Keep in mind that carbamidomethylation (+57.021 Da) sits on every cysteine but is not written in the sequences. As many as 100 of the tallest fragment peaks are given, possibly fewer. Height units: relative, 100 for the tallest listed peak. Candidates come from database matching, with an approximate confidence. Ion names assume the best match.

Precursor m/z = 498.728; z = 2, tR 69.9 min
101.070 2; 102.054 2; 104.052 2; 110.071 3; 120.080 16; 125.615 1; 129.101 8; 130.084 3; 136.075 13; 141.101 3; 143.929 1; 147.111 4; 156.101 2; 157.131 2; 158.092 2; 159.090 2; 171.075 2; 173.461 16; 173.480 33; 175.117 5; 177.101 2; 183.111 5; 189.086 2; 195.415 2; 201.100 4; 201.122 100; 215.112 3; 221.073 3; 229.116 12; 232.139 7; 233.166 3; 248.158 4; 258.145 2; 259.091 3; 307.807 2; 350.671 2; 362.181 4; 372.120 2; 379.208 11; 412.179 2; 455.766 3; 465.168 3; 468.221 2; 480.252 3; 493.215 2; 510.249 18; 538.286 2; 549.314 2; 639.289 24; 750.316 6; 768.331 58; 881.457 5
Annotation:
175.117: y1 +R
232.139: y2 +G
379.208: y3 +F
510.249: y4 +M
639.289: y5 +E
768.331: y6 +E
229.116: b2 +DI
158.092: y1-NH3
215.112: y2-NH3
362.181: y3-NH3
493.215: y4-NH3
750.316: y6-H2O
201.122: a2
259.091: int EE
102.054: imm. E
104.052: imm. M
120.080: imm. F
Match: DIEEMFGR
Est. probability: 99%
Mods: none
Share of listed intensity explained: 64%
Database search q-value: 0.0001

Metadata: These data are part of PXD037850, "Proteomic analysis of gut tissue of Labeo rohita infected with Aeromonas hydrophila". The sample under study is from Labeo rohita. Proteomic comparison of intestine tissue of Labeo rohita (rohu) infected with Aeromonas hydrophila versus PBS-injected controls, sampled 48 hours after challenge. Label-free discovery proteomics on four pooled samples per group, with targeted SRM validation. Sample details: material: intestine tissue; treatment: vehicle (PBS injection); time: 48 hours post infection. The proteins were cleaved with trypsin. Acquisition: HCD on Orbitrap Fusion.